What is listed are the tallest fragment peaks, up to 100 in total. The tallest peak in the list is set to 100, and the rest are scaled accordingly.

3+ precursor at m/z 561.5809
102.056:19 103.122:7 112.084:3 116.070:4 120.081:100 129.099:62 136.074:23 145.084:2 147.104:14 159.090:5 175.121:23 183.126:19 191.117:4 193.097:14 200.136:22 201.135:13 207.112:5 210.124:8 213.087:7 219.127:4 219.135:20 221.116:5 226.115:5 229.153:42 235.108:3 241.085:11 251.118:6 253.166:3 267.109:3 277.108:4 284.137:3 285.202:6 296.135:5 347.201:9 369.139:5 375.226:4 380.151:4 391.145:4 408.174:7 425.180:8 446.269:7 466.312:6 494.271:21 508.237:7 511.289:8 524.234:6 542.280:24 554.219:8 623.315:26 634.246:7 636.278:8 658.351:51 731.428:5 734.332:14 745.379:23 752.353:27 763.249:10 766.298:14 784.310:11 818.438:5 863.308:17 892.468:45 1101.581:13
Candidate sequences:
  SAHEEETFEEFTAR [0.99]
Chemical formula: C72H103N19O28
Mass error: -0.7 ppm
Intensity explained: 31%
Bond coverage: 9 of 13
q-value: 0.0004
Peptide ends: one end was not made by the enzyme
Order not fixed by the main ion series: S1-H3, E6-T7, T12-A13
Peak assignments: immonium F = 120.081, y(6) = 752.353, y(5) = 623.315, y(1) = 175.121, y(4) = 494.271, immonium E = 102.056, b(7)-H2O = 766.298, b(7) = 784.310, y(3) = 347.201, b(4) = 425.180, b(5) = 554.219, b(3) = 296.135

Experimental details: Peptides were generated by digestion with trypsin.